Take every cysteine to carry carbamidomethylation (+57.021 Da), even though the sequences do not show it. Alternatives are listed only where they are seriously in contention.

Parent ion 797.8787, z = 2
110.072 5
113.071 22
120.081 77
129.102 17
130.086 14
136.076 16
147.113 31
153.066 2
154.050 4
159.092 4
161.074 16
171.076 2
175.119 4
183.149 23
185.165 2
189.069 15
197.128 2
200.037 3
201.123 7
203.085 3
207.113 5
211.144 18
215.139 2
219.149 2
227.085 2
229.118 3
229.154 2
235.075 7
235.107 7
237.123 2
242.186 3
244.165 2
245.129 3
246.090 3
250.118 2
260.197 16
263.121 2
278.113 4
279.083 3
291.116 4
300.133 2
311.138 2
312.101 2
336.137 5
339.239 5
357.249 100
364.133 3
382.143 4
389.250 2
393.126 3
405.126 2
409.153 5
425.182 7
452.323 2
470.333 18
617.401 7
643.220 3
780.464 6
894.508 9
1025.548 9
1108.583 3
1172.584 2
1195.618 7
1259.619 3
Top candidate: GMFSM[Oxidation]MNYFLPLK
Match confidence: secure, 98%
Molecular formula: C74H111N15O18S3 | Monoisotopic mass: 1593.7394 Da | Matched intensity: 83% | Backbone bonds with an ion: 11 of 12
Fragment assignments:
120.081	immonium F
129.102	y1-H2O
130.086	y1-NH3
136.076	immonium Y
147.113	y1
161.074	a2
183.149	internal LP-CO
189.069	b2
207.113	internal FS-CO
211.144	internal LP
235.075	internal SM[Oxidation]
235.107	internal FS
242.186	y2-H2O
246.090	internal MN
250.118	internal NY-CO
260.197	y2
278.113	internal NY
279.083	internal M[Oxidation]M
311.138	internal YF
336.137	b3
339.239	y3-H2O
357.249	y3
364.133	internal FSM[Oxidation]-H2O
382.143	internal FSM[Oxidation]
393.126	internal M[Oxidation]MN
409.153	internal MNY
425.182	internal NYF
452.323	y4-H2O
470.333	y4
617.401	y5
780.464	y6
894.508	y7
1025.548	y8
1108.583	y9-CH4SO
1172.584	y9
1195.618	y10-CH4SO
1259.619	y10

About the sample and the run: Enzymatic digestion was performed using trypsin. Instrument: Q Exactive (fragmentation by HCD).